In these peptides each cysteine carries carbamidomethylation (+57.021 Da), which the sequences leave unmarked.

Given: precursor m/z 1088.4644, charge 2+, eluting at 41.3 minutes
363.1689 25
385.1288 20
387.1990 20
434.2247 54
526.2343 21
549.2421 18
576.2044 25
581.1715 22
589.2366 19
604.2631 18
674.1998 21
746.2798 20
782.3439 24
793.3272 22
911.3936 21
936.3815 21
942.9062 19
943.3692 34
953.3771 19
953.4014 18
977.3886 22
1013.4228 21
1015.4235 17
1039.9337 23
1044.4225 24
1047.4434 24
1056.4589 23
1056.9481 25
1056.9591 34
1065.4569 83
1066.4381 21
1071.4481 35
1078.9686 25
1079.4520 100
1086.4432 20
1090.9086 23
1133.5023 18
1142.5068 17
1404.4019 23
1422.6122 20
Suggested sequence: QYANDNGVDGE(+14.02)WTYDDATK
Certainty: 0.20
Not ruled out: QYANDNGVDGEWTYD(+14.02)DATK [0.15]; something unlisted [0.65]
Observed mass: 2174.914 Da
Ion assignments, taking the likeliest candidate:
b3	363.1689
y4	434.2247
y5	549.2421
b7-NH3	746.2798
y17++	942.9062
b9	977.3886
y18-H2O++	1015.4235
p-H2O++	1079.4520
y9	1142.5068

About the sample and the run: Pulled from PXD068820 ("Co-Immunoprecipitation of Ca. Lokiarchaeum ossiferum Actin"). Source species: Candidatus Lokiarchaeum ossiferum. Digestion: trypsin. MS used: timsTOF HT.